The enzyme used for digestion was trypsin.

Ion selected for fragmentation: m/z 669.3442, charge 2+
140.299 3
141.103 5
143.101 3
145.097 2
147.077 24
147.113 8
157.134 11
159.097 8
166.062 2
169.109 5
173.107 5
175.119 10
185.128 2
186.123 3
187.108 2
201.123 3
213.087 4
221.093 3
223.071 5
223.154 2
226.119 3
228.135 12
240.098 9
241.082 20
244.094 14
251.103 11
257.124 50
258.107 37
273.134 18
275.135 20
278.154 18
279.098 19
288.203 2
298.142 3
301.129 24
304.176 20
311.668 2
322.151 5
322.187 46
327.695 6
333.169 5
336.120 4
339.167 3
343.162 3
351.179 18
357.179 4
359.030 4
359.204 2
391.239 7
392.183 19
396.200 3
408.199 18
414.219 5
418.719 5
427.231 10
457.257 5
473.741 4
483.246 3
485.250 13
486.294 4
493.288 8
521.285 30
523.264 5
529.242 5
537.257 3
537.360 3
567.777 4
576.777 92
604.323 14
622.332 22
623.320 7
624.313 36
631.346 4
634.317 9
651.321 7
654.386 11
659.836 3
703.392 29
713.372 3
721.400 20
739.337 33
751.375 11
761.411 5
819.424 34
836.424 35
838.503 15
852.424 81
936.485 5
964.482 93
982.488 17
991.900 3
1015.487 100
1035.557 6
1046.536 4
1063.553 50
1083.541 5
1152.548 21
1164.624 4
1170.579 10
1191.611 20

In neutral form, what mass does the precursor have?
By the relation M = (m/z − 1.00728) × 2, M is 1336.674 Da.

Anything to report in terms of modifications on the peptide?
No, nothing to report.

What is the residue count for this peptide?
It contains 12 residues.

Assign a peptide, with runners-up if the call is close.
{"NVHGITVDQVQQ": "99%"}

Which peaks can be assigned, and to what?
964.482	b9
257.124	y2-H2O
1063.553	b10
258.107	y2-NH3
836.424	b8
521.285	b5
703.392	b7-H2O
147.077	y1
622.332	b6
1191.611	b11
721.400	b7
275.135	y2
408.199	b4
351.179	b3
604.323	b6-H2O
493.288	a5
1035.557	a10
936.485	a9
333.169	b3-H2O
418.719	b8 2+
473.741	b9-H2O 2+
1046.536	b10-NH3
357.179	y3-NH3
343.162	int VDQ
186.123	a2
311.668	b6 2+

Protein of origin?
P-loop containing nucleoside triphosphate hydrolases superfamily protein (MQB2.8, F4K7T1), residues 438 to 449; the same sequence is also encoded elsewhere (other genes: 2).

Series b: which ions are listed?
b3, b4, b5, b6, b7, b8, b9, b10 and b11.

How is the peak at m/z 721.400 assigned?
The signal at m/z 721.400 corresponds to b7, namely the first 7 residues (NVHGITV), charge 1+.